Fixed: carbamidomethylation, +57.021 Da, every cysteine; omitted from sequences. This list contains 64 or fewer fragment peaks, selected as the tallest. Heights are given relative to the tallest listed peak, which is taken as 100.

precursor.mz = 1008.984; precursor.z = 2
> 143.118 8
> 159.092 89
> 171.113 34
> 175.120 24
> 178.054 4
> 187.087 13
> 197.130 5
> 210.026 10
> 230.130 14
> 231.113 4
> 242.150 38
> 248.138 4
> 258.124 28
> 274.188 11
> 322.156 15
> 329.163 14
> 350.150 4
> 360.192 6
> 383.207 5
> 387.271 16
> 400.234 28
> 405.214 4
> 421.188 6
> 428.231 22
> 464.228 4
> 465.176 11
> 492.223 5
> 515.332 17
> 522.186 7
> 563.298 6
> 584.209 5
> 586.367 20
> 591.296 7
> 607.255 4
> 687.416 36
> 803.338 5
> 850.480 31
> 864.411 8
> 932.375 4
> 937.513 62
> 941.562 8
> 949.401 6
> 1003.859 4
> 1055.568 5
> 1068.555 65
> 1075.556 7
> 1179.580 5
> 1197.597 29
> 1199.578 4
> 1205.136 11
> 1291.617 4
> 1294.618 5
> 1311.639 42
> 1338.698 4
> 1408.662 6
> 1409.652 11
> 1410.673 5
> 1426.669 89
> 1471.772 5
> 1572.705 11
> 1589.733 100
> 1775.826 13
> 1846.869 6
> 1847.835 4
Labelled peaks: a2 143.118, immonium W 159.092, b2 171.113, y1 175.120, AW-28 internal 230.130, b3 242.150, AW internal 258.124, y2 274.188, WY-28 internal 322.156, AAW internal 329.163, WY internal 350.150, y3 387.271, a4 400.234, AWY internal 421.188, b4 428.231, WYD internal 465.176, AAWY internal 492.223, y4 515.332, YDNE internal 522.186, a5 563.298, y5 586.367, b5 591.296, y6 687.416, b7-17 803.338, y7 850.480, b8-17 932.375, y8 937.513, b8 949.401, y9 1068.555, y10-18 1179.580, y10 1197.597, y11-17 1294.618, y11 1311.639, y12-18 1408.662, y12-17 1409.652, y12 1426.669, y13-17 1572.705, y13 1589.733, y14 1775.826
Ranked matches:
#1 VAAWYDNEMSYTAQLVR [0.90]
Modified residues: none
Formula: C90H133N23O28S
Backbone bonds with an ion: 15 of 16
Order taken from the database: V1-A2

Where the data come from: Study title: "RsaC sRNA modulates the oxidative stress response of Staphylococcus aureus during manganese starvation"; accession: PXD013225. The sample was obtained from Staphylococcus aureus. The sample: material: cytoplasmic proteins; method: label-free nanoLC-MS/MS. Digestion enzyme: trypsin.